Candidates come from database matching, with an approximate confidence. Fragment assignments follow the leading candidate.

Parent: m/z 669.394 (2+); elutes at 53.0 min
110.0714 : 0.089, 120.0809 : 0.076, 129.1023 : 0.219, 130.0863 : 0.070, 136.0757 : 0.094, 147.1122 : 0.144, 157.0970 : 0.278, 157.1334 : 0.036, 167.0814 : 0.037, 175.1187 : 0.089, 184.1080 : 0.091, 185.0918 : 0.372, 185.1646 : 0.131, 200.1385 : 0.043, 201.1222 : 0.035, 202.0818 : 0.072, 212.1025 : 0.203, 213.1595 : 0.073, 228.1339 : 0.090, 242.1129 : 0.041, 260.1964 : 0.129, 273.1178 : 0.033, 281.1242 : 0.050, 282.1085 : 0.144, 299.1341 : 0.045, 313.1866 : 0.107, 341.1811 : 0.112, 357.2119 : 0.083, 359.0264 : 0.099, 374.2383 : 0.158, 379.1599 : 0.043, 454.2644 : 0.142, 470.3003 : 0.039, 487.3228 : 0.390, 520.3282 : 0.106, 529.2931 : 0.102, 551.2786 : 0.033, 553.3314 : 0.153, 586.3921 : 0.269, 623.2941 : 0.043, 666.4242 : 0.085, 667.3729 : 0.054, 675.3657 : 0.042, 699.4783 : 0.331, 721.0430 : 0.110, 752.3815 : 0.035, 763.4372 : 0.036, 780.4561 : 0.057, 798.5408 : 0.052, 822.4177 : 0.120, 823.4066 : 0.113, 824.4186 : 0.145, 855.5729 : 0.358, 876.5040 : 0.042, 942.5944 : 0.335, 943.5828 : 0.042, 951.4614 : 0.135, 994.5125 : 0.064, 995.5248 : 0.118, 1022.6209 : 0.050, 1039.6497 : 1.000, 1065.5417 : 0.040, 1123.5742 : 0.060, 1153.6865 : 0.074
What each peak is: 147.1122 y1; 260.1964 y2; 374.2383 y3; 487.3228 y4; 586.3921 y5; 699.4783 y6; 798.5408 y7; 855.5729 y8; 942.5944 y9; 1039.6497 y10; 520.3282 y10^2; 1153.6865 y11; 185.0918 b2; 299.1341 b3; 129.1023 y1-H2O; 130.0863 y1-NH3; 357.2119 y3-NH3; 470.3003 y4-NH3; 1022.6209 y10-NH3; 167.0814 b2-H2O; 281.1242 b3-H2O; 282.1085 b3-NH3; 379.1599 b4-NH3; 157.0970 a2; 184.1080 int. PN-CO; 185.1646 int. VL-CO; 200.1385 int. LN-CO; 212.1025 int. PN; 213.1595 int. VL; 228.1339 int. LN; 242.1129 int. PSG; 341.1811 int. PSGV; 454.2644 int. PSGVL; 553.3314 int. PSGVLV
Interpretation: SPNPSGVLVLNLK (0.99)
Matched intensity: 73%
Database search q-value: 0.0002
Neutral mass: 1336.773 Da

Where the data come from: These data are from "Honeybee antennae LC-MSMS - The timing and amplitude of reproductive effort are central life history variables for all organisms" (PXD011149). In terms of species, the sample is from Apis mellifera. Enzyme: trypsin. Data acquired on Q Exactive.